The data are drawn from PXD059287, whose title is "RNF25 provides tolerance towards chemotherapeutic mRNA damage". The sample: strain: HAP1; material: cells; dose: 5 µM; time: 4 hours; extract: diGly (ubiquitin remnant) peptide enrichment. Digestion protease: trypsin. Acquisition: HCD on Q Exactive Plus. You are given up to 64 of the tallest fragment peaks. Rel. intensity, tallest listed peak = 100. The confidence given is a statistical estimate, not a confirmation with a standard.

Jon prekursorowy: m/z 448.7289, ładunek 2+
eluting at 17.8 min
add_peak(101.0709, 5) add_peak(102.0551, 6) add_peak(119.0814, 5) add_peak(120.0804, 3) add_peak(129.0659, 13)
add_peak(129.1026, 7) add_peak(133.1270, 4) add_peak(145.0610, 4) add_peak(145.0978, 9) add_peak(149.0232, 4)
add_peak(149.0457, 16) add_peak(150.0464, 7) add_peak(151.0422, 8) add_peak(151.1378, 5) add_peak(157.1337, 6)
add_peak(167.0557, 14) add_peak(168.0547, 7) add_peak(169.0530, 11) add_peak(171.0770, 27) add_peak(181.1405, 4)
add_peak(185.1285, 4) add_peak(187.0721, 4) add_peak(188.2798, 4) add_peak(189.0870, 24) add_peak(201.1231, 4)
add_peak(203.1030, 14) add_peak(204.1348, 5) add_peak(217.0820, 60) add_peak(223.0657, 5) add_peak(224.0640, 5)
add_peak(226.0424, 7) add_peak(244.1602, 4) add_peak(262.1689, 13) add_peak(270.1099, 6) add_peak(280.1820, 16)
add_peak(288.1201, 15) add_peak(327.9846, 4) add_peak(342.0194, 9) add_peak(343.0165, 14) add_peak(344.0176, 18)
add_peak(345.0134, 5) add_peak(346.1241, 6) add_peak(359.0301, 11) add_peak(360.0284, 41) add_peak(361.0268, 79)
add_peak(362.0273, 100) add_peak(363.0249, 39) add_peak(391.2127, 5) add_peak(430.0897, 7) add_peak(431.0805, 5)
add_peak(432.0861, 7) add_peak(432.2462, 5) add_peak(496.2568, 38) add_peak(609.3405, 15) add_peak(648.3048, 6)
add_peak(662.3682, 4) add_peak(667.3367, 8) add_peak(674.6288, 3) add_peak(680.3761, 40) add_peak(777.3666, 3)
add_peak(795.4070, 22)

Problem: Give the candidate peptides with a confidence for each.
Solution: TDAISEEK[Label:2H(4)] - secure, 99%

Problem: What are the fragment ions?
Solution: imm. E (102.0551), y1-H2O (133.1270), y1 (151.1378), a2 (189.0870), b2 (217.0820), y2-H2O (262.1689), b3-H2O (270.1099), y2 (280.1820), b3 (288.1201), internal SEE (346.1241), y3-H2O (391.2127), y4 (496.2568), y5 (609.3405), y6-H2O (662.3682), y6 (680.3761), y7 (795.4070)

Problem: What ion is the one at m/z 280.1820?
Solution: Peak m/z 280.1820 -> y2: the last 2 residues (EK), charge 1+.

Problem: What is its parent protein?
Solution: Small COPII coat GTPase SAR1A (SAR1A, Q9NR31), residues 139 to 146.

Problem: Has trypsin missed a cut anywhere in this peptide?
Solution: None were missed.

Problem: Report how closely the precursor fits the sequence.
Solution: A theoretical m/z of 448.7291 puts the error at -0.4 ppm.